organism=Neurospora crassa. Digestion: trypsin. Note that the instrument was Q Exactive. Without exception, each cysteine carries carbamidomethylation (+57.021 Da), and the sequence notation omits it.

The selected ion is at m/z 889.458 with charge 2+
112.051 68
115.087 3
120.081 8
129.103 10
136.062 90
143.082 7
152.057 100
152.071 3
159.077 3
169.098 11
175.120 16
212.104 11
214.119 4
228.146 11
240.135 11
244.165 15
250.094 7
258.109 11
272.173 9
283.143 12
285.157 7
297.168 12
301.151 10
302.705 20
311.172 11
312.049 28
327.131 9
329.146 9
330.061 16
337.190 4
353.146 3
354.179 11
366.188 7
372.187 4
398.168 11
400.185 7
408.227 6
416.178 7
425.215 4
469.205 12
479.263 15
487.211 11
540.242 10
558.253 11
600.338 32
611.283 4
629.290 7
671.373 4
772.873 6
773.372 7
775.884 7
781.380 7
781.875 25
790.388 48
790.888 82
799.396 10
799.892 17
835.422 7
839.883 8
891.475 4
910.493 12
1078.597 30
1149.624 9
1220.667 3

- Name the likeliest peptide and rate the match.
  * AADASAAAAPAPAAAPTSAPK (99%)

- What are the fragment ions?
  115.087 [a_2+], 129.103 [y_1-H2O+], 143.082 [b_2+], 214.119 [int AAA], 240.135 [int AAP], 244.165 [y_2+], 258.109 [b_3+], 285.157 [int AAAA], 301.151 [a_4+], 311.172 [int AAAP], 329.146 [b_4+], 337.190 [int APAP], 398.168 [b_5-H2O+], 408.227 [int PAPAA], 416.178 [b_5+], 469.205 [b_6-H2O+], 479.263 [int PAPAAA], 487.211 [b_6+], 540.242 [b_7-H2O+], 558.253 [b_7+], 600.338 [y_6+], 611.283 [b_8-H2O+], 629.290 [b_8+], 671.373 [y_7+], 910.493 [y_10+], 1078.597 [y_12+], 1149.624 [y_13+], 1220.667 [y_14+]

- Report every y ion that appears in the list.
  y2, y6, y7, y10, y12, y13 and y14.